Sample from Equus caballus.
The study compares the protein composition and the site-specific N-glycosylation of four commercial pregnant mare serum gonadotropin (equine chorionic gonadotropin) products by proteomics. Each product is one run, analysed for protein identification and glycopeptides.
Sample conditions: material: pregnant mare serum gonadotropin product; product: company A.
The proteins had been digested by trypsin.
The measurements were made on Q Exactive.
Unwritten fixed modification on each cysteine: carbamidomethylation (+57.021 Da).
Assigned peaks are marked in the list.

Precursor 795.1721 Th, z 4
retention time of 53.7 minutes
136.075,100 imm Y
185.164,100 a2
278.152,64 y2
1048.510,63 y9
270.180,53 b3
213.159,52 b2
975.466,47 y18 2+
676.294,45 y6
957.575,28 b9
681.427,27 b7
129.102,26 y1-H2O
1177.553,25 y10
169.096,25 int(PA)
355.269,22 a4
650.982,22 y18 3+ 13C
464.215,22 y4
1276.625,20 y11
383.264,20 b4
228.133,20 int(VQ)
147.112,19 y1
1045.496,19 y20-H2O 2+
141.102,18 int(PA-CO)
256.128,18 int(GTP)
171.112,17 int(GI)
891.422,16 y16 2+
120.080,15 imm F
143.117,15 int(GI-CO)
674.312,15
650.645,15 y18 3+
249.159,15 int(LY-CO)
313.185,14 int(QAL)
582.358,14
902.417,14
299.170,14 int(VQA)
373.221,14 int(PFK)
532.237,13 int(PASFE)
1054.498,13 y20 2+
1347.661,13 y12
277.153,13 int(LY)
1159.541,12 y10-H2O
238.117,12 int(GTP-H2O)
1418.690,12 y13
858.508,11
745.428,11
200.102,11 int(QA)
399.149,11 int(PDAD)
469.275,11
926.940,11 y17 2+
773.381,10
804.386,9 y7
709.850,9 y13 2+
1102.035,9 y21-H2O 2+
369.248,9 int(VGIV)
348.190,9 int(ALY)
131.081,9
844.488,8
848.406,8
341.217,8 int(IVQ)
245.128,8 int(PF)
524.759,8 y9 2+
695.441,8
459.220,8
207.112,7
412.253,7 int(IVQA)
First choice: LVGIVQALYLGTPASFEAAVEPFKPDADMK, probability 0.99
PTMs: none
Elemental formula: C147H229N33O43S
Source protein: Uteroglobin (SCGB1A1A, I1VZ96)
Residues: 27-56